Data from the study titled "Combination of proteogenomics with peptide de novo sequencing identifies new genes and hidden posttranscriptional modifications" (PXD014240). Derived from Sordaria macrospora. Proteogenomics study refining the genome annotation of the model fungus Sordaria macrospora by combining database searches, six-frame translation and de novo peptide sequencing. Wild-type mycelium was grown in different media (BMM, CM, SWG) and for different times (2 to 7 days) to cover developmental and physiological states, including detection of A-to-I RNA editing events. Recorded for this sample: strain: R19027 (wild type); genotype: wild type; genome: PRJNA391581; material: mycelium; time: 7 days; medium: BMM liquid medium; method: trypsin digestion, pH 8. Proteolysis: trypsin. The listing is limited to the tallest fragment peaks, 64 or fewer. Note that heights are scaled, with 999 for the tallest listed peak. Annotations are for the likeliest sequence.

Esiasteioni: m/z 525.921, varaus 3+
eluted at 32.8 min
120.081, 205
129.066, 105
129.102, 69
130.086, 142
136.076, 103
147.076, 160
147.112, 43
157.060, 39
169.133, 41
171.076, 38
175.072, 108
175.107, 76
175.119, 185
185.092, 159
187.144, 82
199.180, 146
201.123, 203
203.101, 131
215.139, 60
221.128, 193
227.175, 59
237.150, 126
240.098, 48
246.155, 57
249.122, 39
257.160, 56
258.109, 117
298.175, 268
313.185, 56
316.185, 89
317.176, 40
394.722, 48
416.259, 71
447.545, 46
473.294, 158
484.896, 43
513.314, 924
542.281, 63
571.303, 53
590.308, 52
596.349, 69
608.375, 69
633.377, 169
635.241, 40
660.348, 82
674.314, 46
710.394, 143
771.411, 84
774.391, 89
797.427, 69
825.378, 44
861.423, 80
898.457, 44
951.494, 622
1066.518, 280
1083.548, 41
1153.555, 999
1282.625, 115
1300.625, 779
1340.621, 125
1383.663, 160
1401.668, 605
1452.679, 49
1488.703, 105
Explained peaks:
* 120.081 = Imm-F
* 136.076 = Imm-Y
* 147.076 = a2
* 157.060 = b2-H2O
* 175.072 = b2
* 175.119 = y1
* 201.123 = int(SL)
* 221.128 = int(TF-CO)
* 237.150 = y4^2+
* 249.122 = int(TF)
* 258.109 = b3-H2O
* 394.722 = y7^2+
* 473.294 = y4
* 771.411 = y7-NH3
* 951.494 = y8
* 1066.518 = y9
* 1153.555 = y10
* 1282.625 = y11-H2O
* 1300.625 = y11
* 1383.663 = y12-H2O
* 1401.668 = y12
* 1488.703 = y13
Match: SSTFSDYSLDAARR, probable
Mods: none; Source protein: Uncharacterized protein (SMACR_08074, A0A8S8ZPF5); Position in protein: 90-103; Species: Sordaria macrospora; Observed mass: 1574.741 Da
Probable co-eluting peptide: TTLIANTSNM(+15.99)PVAAR/3 at m/z 525.94, with b2 203.101, y2 246.155, b3 316.185, y4 416.259, y5 513.314, y6 660.348, y7 774.391, y8 861.423